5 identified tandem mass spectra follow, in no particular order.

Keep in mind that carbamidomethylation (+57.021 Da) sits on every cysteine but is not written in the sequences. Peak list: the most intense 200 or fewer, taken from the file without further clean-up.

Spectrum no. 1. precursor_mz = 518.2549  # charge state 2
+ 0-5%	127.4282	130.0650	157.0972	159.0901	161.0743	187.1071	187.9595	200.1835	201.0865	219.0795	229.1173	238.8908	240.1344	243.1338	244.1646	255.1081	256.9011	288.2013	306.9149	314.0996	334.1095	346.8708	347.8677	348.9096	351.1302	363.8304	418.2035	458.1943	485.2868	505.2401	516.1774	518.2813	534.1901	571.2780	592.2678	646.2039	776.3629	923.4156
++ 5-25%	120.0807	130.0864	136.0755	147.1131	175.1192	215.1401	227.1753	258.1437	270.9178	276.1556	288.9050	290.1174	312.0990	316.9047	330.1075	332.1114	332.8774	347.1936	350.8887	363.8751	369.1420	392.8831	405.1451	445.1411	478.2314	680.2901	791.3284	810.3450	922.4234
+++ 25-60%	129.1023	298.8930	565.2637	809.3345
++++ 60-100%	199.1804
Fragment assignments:
y1 +K	147.1131
y2 +E	276.1556
y3 +A	347.1936
y4 +M	478.2314
y5 +S	565.2637
y6 +D	680.2901
y7 +E	809.3345
y8 +L	922.4234
b2 +LL	227.1753
y1-18	129.1023
y1-17	130.0864
y2-18	258.1437
y7-18	791.3284
a2	199.1804
int(AE)	201.0865
int(LE-28)	215.1401
int(SM)	219.0795
int(LE)	243.1338
int(SMA)	290.1174
int(EDS-18)	314.0996
int(EDS)	332.1114
int(DSM)	334.1095
int(DSMA)	405.1451
a2+i	200.1835
y7+i	810.3450
Possible peptides: {"LLEDSMAEK": "confident"}
Precursor mass error: -0.2 ppm | Explained intensity: 60% | Bonds covered: 8 of 8

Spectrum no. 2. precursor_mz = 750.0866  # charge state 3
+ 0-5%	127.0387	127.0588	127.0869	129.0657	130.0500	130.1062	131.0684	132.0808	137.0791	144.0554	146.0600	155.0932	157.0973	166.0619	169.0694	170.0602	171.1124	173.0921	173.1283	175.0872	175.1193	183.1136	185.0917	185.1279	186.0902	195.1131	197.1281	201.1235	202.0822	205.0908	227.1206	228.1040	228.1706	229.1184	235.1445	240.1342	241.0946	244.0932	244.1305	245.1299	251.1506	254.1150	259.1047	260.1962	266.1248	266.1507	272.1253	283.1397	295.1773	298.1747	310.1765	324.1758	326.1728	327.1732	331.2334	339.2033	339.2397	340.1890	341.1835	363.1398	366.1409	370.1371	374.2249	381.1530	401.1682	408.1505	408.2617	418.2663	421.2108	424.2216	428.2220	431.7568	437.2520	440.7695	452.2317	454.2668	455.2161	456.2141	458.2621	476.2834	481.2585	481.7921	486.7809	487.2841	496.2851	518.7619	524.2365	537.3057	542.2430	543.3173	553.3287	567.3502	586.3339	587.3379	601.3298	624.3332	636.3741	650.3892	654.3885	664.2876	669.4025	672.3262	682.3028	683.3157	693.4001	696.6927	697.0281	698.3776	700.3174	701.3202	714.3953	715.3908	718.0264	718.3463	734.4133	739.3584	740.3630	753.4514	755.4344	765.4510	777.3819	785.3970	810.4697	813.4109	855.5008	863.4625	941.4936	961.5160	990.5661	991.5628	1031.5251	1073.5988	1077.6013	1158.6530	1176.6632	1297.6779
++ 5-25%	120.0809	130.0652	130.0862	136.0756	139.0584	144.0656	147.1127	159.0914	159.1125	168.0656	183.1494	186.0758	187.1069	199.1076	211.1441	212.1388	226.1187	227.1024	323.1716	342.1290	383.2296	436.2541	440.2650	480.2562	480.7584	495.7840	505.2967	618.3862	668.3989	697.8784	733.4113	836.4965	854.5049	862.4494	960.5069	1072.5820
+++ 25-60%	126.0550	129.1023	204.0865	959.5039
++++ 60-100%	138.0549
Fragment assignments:
y1 +K	147.1127
y2 +I	260.1962
y3 +A	331.2334
y4 +S	418.2663
y5 +S	505.2967
y6 +L	618.3862
y7 +D	733.4113
y8 +E	862.4494
y9 +P	959.5039
y9^2	480.2562
y10 +I	1072.5820
y13^2 +PPQ	697.8784
b2 +VS	187.1069
b6	654.3885
b7 +V	753.4514
b8 +T	854.5049
b9^2 +P	476.2834
b11 +PQ	1176.6632
y1-18	129.1023
y1-17	130.0862
y4-17^2	201.1235
y5-18	487.2841
y7-18	715.3908
y9-18	941.4936
b3-18	266.1507
b6-18	636.3741
b8-18	836.4965
b11-18	1158.6530
a2	159.1125
int(SPI)	298.1747
int(PPQ)	323.1716
int(PQI)	339.2033
int(PIK)	339.2397
int(IPE)	340.1890
int(PED)	342.1290
int(TPPQ)	424.2216
int(PPQI)	436.2541
int(IPED)	455.2161
int(KEVT)	458.2621
int(PEDLS)	542.2430
int(PIKEV)	567.3502
int(PIKEVT)	668.3989
int(PPQ)+i	324.1758
y9^2+i	480.7584
y9^2+2i	481.2585
int(PIKEVT)+i	669.4025
y13^2+i	698.3776
y7+i	734.4133
b8+i	855.5008
y9+i	960.5069
y9+2i	961.5160
Possible peptides: {"VSPIKEVTPPQIPEDLSSAIK": "confident"}
Precursor mass error: +0.8 ppm | Explained intensity: 36% | Bonds covered: 15 of 20

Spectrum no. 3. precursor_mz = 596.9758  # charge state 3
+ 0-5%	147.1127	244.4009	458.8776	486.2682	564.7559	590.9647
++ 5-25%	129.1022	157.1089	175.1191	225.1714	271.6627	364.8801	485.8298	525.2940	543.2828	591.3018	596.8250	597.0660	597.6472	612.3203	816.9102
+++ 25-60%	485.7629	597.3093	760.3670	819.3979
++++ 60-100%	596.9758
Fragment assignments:
y1 +R	175.1191
y4^2 +PNR	271.6627
y8^2	485.7629
y13^2	760.3670
y14^2 +L	816.9102
b7	819.3979
y1-18	157.1089
y4-17	525.2940
y5-17	612.3203
precursor-17^3	591.3018
precursor^3	596.9758
y8^2+i	486.2682
precursor^3+i	597.3093
precursor^3+2i	597.6472
Possible peptides: {"RLPYSSDVNQSPNRR": "fairly confident"}
Precursor mass error: +1.6 ppm | Explained intensity: 81% | Bonds covered: 5 of 14

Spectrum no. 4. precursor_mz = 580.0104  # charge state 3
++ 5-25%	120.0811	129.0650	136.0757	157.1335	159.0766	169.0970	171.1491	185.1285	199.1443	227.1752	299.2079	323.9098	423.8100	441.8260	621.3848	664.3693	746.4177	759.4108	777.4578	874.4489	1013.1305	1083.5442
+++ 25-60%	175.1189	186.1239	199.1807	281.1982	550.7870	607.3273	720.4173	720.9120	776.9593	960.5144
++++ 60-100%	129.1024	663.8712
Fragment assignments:
y1 +R	175.1189
y9^2	550.7870
y10^2 +I	607.3273
y11^2 +L	663.8712
y12^2 +I	720.4173
y13^2 +L	776.9593
b2 +GK	186.1239
b3 +L	299.2079
y5-17	621.3848
y9-17	1083.5442
b2-17	169.0970
b3-18	281.1982
int(LI-28)	199.1807
int(LI)	227.1752
y11^2+i	664.3693
y13^2+i	777.4578
Possible peptides: {"GKLILISTNCPPLRR": "fairly confident"}
Precursor mass error: +0.6 ppm | Explained intensity: 62% | Bonds covered: 6 of 14 | Protein's organism: Arabidopsis thaliana

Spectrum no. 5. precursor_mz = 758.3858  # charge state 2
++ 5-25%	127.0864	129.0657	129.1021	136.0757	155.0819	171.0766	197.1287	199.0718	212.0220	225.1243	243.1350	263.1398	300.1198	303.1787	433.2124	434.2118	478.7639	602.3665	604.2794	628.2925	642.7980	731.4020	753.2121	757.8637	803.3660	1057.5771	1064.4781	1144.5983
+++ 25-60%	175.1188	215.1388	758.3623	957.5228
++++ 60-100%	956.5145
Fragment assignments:
y1 +R	175.1188
y2 +Q	303.1787
y5 +SLV	602.3665
y6 +E	731.4020
y8 +PQ	956.5145
y8^2	478.7639
y9 +T	1057.5771
y10 +S	1144.5983
b2 +EI	243.1350
b2-18	225.1243
a2	215.1388
y8+i	957.5228
Possible peptides: {"EIESTPQESLVQR": "confident"}
Precursor mass error: -0.4 ppm | Explained intensity: 53% | Bonds covered: 8 of 12

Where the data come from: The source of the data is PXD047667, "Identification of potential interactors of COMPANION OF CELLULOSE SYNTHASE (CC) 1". The sample was taken from Arabidopsis thaliana. Peptides were generated by digestion with trypsin. MS2 spectra: HCD, acquired on Q Exactive HF.